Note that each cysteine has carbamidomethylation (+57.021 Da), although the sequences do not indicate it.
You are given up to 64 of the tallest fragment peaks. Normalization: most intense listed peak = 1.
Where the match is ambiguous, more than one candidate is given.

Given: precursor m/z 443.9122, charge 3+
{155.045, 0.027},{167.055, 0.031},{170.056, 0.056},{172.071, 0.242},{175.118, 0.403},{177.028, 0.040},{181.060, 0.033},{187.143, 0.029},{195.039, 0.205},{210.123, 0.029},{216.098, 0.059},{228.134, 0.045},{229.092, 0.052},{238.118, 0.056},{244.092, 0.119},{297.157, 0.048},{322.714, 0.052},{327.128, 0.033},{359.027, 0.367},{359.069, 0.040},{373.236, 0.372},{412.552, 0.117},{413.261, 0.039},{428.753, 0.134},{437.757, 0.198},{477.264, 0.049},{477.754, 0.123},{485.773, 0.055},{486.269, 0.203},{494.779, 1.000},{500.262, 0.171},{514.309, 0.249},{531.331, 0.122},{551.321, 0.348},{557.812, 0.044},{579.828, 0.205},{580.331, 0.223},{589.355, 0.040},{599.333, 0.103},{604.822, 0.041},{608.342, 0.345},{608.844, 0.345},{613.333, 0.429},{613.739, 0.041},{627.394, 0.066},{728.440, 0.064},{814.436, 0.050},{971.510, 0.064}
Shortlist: {"NGGINETITVRR": "99%"}
Mods: none; Elemental formula: C54H96N20O19; Monoisotopic mass: 1328.7161 Da; Intensity explained: 70%; Bond coverage: 9 of 11; Observed mass: 1328.715 Da
Peak assignments: 155.045 is b2-NH3, 172.071 is b2, 175.118 is y1, 216.098 is int. NE-CO, 228.134 is int. IN, 229.092 is b3, 244.092 is int. NE, 322.714 is y5++, 373.236 is y6++, 413.261 is y3-NH3, 428.753 is y7-H2O++, 437.757 is y7++, 485.773 is y8-H2O++, 486.269 is y8-NH3++, 494.779 is y8++, 514.309 is y4-NH3, 531.331 is y4, 551.321 is y9++, 579.828 is y10++, 580.331 is y10++ isotope, 599.333 is y11-H2O++, 608.342 is y11++, 608.844 is y11++ isotope, 627.394 is y5-NH3, 728.440 is y6-NH3

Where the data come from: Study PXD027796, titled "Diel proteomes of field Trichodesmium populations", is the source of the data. The sample: organism: Trichodesmium; material: colonies of mixed morphology; setting: open ocean surface, subtropical Atlantic; extract: SDS protein extract, tryptic digest. Digestion of the proteins employed trypsin. Measured on Q Exactive HF.